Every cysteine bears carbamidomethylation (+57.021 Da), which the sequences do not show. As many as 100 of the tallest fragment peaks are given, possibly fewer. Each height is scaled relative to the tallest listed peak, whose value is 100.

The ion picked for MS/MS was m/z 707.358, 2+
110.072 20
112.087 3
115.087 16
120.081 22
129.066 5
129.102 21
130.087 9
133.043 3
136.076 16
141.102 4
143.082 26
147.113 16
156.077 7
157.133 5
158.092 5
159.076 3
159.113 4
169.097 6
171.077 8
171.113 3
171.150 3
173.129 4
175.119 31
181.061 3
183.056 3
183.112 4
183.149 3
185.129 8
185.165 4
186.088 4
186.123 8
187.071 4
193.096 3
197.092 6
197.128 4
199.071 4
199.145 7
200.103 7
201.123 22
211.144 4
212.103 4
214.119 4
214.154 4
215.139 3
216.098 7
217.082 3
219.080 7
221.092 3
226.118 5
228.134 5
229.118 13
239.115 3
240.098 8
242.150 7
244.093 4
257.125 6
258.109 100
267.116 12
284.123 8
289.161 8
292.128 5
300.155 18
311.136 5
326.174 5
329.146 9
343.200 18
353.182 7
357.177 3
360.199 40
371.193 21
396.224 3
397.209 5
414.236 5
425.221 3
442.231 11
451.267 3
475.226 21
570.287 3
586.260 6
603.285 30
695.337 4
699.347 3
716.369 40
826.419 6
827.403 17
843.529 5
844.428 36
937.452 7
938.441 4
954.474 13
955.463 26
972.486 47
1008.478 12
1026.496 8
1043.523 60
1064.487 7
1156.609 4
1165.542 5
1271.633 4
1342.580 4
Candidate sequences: {"AADLAQQLQDANR": "very high"}
Modifications: none
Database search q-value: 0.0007
Neutral mass: 1412.701 Da
Peak identities: y1 at 175.119; y2 at 289.161; y3 at 360.199; y4 at 475.226; y5 at 603.285; y6 at 716.369; y7 at 844.428; y8 at 972.486; y9 at 1043.523; y10 at 1156.609; y11 at 1271.633; b2 at 143.082; b3 at 258.109; b4 at 371.193; b5 at 442.231; b6 at 570.287; y1-17 at 158.092; y5-17 at 586.260; y6-17 at 699.347; y7-18 at 826.419; y7-17 at 827.403; y8-18 at 954.474; y8-17 at 955.463; y9-17 at 1026.496; b3-18 at 240.098; b4-18 at 353.182; a2 at 115.087; a4 at 343.200; a5 at 414.236; int LA-28 at 157.133; int AD-28 at 159.076; int LA at 185.129; int AN at 186.088; int AD at 187.071; int AQ at 200.103; int DL-28 at 201.123; int QL-28 at 214.154; int QD-28 at 216.098; int DL at 229.118; int QL at 242.150; int QD at 244.093; int QQ at 257.125; int ADL at 300.155; int LQD at 357.177; immonium R-17 at 112.087

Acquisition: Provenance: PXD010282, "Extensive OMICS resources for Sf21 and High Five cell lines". Species listed for the study: Spodoptera frugiperda and Trichoplusia ni. enzyme=trypsin. Multiply charged fragments may be listed at their singly charged m/z, since the data were charge-deconvoluted.